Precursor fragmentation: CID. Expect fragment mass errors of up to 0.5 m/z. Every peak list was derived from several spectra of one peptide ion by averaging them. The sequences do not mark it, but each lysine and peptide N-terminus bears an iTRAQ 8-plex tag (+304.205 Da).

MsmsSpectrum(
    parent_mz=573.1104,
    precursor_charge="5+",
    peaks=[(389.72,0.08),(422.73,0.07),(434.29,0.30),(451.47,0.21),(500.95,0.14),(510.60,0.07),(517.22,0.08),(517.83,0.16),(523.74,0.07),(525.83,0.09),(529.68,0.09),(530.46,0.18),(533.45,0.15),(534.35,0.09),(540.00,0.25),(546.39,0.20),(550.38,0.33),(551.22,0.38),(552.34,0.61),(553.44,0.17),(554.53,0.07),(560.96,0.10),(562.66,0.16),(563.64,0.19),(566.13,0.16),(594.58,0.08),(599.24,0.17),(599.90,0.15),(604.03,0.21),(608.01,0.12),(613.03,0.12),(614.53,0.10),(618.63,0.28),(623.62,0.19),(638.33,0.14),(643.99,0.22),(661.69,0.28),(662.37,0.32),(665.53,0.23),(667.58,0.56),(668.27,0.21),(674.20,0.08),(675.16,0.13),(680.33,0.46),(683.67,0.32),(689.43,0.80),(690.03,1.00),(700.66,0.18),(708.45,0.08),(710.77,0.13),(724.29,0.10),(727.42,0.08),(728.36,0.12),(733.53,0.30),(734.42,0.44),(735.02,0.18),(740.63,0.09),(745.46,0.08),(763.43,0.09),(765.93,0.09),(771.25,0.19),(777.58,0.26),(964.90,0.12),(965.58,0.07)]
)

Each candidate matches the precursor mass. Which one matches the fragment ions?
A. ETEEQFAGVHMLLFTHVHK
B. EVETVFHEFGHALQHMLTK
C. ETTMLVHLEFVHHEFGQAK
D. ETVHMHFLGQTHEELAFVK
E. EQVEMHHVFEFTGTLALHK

B.

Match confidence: almost certain, 99%
Explained peaks: y1 +K 451.47, y2 +T 552.34, y3 +L 665.53, y14+++ 667.58, y16+++ +TV 734.42, b1 +E 434.29, b2 +V 533.45, b3 +E 662.37, b4 +T 763.43, b10++ 740.63, b15+++ 689.43, b4-H2O 745.46, y2 13C 553.44